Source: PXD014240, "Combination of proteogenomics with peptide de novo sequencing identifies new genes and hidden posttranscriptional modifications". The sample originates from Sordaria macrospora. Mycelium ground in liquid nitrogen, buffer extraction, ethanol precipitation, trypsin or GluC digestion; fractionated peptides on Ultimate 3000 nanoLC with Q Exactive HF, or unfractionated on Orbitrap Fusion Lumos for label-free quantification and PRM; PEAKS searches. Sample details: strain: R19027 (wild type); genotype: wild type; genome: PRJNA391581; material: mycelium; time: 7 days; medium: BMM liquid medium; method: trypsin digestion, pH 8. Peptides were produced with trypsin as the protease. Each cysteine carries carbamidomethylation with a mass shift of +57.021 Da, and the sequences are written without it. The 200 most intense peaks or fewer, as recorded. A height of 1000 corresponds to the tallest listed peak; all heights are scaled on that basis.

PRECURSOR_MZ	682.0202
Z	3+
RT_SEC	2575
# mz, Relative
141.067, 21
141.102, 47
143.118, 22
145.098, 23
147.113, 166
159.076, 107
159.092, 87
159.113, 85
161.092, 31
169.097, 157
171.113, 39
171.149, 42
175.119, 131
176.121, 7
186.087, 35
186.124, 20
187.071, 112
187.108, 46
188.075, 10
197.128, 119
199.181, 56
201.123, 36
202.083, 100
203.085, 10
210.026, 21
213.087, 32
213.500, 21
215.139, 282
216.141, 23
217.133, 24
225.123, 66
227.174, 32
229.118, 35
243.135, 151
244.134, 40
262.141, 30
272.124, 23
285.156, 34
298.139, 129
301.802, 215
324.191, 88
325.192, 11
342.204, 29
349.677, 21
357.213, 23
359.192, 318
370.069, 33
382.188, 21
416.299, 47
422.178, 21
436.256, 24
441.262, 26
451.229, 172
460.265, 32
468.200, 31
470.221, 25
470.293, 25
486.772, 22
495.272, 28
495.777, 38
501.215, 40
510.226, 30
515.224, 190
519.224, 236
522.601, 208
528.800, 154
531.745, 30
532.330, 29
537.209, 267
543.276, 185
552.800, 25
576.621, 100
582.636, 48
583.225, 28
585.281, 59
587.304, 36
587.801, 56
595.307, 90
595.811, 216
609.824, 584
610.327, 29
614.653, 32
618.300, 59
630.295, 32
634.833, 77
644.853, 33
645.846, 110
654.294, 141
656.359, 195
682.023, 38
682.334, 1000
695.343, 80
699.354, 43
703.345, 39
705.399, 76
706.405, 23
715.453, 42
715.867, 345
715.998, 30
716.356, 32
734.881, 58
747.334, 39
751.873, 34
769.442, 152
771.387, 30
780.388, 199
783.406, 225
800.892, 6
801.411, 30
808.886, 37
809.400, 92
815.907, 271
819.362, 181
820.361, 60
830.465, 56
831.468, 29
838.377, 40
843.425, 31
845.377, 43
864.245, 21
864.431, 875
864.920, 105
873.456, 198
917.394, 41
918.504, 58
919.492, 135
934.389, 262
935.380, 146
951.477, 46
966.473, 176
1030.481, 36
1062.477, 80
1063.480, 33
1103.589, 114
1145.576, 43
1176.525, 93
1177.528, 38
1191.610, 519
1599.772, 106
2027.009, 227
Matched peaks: 147.113 is y1 +K | 262.141 is y2 +D | 359.192 is y3 +P | 519.224 is y4 +C | 819.362 is y7 +NSV | 934.389 is y8 +D | 1062.477 is y9 +K | 531.745 is y9 2+ | 1176.525 is y10 +N | 187.071 is b2 +DA | 543.276 is b5 +LKD | 656.359 is b6 +I | 769.442 is b7 +I | 843.425 is b15 2+ | 501.215 is y4-H2O | 1599.772 is y14-NH3 | 864.431 is y15-NH3 2+ | 159.076 is a2 | 342.204 is internal DII | 357.213 is internal LKD | 470.293 is internal LKDI | 188.075 is b2 M+1 | 820.361 is y7 M+1 | 1063.480 is y9 M+1 | 1177.528 is y10 M+1
Top hit: DALKDIIVNKDNSVCPDK (0.99)
Mods: only the fixed ones
Explained intensity: 25%
Cleavages seen: 12 of 17
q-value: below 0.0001
Protein match: Pyrroloquinoline quinone-dependent pyranose dehydrogenase beta-propeller domain-containing protein (SMACR_09305, A0A8S8ZWW0)